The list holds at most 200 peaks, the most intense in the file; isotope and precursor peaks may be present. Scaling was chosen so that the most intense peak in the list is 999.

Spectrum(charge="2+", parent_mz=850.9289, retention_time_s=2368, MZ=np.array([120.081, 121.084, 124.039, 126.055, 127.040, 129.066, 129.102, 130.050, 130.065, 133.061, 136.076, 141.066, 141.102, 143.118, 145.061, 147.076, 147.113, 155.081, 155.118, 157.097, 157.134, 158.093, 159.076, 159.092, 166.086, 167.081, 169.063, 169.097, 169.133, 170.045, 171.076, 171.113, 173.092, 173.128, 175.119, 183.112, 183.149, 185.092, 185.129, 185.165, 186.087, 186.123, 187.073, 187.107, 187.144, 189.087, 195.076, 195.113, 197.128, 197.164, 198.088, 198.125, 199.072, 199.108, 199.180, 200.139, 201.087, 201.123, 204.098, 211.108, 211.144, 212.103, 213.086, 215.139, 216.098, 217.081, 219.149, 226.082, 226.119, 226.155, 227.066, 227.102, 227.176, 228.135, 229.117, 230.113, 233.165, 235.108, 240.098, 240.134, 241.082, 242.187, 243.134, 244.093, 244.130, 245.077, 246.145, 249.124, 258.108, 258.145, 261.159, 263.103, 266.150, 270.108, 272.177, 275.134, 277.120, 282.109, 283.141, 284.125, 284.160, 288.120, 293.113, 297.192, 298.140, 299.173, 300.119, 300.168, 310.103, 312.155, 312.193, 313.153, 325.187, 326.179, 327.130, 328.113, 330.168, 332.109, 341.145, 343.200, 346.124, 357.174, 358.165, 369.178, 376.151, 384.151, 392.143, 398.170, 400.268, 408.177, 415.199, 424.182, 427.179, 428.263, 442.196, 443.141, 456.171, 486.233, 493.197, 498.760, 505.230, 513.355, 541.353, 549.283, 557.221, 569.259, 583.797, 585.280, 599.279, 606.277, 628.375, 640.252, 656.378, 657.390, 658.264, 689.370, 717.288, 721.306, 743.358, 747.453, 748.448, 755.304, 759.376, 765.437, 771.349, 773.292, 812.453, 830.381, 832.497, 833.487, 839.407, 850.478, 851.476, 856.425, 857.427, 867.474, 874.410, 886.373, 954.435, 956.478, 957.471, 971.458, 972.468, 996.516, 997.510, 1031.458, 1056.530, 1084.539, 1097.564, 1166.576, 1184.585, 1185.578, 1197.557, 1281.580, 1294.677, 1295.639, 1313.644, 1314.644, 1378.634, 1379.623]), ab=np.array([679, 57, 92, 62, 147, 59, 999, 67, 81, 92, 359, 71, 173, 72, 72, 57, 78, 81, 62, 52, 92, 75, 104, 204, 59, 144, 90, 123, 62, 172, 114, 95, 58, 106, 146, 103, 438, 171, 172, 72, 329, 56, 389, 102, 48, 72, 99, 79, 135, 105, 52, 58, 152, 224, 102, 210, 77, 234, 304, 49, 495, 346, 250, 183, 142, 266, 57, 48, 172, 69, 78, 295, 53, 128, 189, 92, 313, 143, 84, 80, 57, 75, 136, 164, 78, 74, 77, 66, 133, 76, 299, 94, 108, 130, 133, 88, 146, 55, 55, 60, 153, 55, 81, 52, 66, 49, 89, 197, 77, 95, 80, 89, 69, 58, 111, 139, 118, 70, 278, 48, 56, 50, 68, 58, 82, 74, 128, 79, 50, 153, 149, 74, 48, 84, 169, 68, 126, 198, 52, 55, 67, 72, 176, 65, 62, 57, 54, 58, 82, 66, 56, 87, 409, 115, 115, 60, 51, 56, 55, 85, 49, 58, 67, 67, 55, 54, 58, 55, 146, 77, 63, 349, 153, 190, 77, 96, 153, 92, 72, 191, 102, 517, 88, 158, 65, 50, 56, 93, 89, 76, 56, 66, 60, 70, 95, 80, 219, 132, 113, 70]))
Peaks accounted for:
204.098  y2
275.134  y3
242.187  b2
428.263  b3
541.353  b4
656.378  b5
867.474  b7
996.516  b8
498.760  b8++
1097.564  b9
549.283  b9++
1184.585  b10
1313.644  b11
186.087  y2-H2O
187.073  y2-NH3
258.108  y3-NH3
1166.576  b10-H2O
583.797  b10-H2O++
1295.639  b11-H2O
400.268  a3
513.355  a4
159.092  imm. W
997.510  b8 isotope
1185.578  b10 isotope
1314.644  b11 isotope
Sequence: KIWLDPNETSEIANA
Confidence: 0.90
Runners-up: none close
Calculated mass: 1699.8417 Da
Error: +0.9 ppm
Explained intensity: 14%
Bonds covered: 11 of 14
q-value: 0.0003
Neutral mass: 1699.843 Da

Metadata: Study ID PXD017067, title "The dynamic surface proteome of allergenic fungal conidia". Sample details: organism: Alternaria alternata; material: resting conidia. Peptides were produced with trypsin as the protease. The data come from Q Exactive.